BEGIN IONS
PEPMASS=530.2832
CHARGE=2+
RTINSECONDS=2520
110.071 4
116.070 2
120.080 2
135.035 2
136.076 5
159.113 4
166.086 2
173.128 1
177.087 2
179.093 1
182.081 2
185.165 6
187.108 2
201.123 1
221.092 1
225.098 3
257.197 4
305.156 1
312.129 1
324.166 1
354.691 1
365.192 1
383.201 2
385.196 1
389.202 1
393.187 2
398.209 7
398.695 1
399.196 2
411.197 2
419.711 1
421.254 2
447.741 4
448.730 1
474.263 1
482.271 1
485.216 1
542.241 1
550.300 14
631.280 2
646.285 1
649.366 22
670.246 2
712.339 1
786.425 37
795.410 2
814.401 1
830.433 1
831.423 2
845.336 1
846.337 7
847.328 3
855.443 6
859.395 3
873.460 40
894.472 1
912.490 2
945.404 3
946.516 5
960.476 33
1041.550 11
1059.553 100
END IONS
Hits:
  VSSHVERVF (0.99)
Modified residues: none
Calculated monoisotopic mass: 1058.5509 Da
Mass error: +0.9 ppm
Bonds covered: 8 of 8
Source protein: AFG2-interacting ribosome maturation factor (AIRIM, Q9NX04)
Protein positions: 102-110
Organism: Homo sapiens
Observed mass: 1058.552 Da
Order not fixed by the main ion series: none
Marked peaks:
| m/z | ion |
|---|---|
| 1059.553 | precursor |
| 873.460 | y7 |
| 786.425 | y6 |
| 960.476 | y8 |
| 649.366 | y5 |
| 550.300 | y4 |
| 398.209 | b7^2 |
| 855.443 | y7-H2O |
| 110.071 | H immonium |
| 159.113 | a2 |
| 447.741 | b8^2 |
| 225.098 | int(SH) |
| 383.201 | a4 |
| 411.197 | b4 |
| 421.254 | y3 |
| 120.080 | F immonium |
| 166.086 | y1 |
| 187.108 | b2 |
| 795.410 | b7 |
| 393.187 | b4-H2O |
| 389.202 | b7-H2O^2 |
| 312.129 | int(SSH) |
| 894.472 | b8 |
| 324.166 | int(SHV) |
| 385.196 | y6-NH3^2 |

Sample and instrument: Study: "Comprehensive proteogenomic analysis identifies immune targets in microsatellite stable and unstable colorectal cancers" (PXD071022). Sample origin: Homo sapiens. Frozen tumour tissue was homogenised and lysed in CHAPS. MHC I complexes were immunoprecipitated with W6/32, eluted with acid and peptides desalted on C18 stage tips. Runs used a nanoLC Aurora 25 cm C18 column with a 106 min gradient on an Orbitrap Ascend in DDA mode. Experimental condition: material: primary tumor tissue (colon); clinical group: colorectal adenocarcinoma; extract: HLA class I peptides (W6/32 immunoprecipitation). Peptides analyzed as is, no protease digest. The data come from Orbitrap Ascend.